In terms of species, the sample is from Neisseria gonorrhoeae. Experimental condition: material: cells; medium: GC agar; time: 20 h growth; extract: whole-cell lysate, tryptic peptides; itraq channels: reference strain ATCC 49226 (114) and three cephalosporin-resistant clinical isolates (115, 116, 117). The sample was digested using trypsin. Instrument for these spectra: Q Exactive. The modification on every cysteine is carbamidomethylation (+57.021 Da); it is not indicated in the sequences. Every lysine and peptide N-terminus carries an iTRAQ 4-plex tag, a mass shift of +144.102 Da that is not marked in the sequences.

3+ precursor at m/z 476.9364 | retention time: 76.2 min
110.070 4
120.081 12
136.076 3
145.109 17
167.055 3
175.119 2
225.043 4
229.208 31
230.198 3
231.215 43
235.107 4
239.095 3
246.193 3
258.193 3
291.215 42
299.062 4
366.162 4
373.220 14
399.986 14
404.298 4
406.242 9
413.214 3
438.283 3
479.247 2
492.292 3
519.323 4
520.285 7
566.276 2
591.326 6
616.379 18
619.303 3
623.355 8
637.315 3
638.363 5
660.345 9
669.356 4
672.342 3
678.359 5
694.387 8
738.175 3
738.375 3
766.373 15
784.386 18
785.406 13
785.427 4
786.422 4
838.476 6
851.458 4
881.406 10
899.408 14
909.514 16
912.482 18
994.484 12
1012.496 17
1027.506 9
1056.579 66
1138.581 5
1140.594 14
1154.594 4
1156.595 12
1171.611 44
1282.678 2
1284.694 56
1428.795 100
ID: none found
Precursor neutral mass: 1427.787 Da